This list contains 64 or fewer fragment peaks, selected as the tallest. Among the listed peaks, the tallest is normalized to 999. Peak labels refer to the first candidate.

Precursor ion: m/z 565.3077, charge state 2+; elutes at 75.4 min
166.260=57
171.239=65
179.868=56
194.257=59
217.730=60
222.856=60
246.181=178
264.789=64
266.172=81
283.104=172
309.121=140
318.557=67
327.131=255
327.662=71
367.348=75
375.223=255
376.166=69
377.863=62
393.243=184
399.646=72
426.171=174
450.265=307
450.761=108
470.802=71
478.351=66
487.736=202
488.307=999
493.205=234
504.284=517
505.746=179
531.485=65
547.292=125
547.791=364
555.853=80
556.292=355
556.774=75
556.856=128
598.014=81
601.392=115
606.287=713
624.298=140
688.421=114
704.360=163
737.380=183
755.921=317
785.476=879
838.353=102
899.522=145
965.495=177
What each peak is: 488.307 is y4 | 785.476 is y7 | 450.265 is y8++ | 327.131 is b3-H2O | 375.223 is y3 | 393.243 is y7++ | 737.380 is b7-H2O | 246.181 is y2 | 965.495 is b9-H2O | 899.522 is y8 | 624.298 is b6-H2O | 601.392 is y5 | 688.421 is y6
ID: ETNPSILEVK
Probability correct: 99%
Runners-up: none
Modified residues: none
Calculated mass: 1128.6027 Da
Precursor error: -1.6 ppm
Intensity explained: 42%
Species: Homo sapiens
Observed mass: 1128.601 Da
Residues the ladder does not order: E1-T2, V9-K10

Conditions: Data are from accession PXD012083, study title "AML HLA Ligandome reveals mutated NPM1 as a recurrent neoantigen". The sample under study is from Homo sapiens. Sample conditions: material: peripheral blood mononuclear cells; clinical group: acute myeloid leukemia; extract: HLA-bound peptides (immunoprecipitation). A protease was not used on the sample before the peptides were measured. These are CID spectra.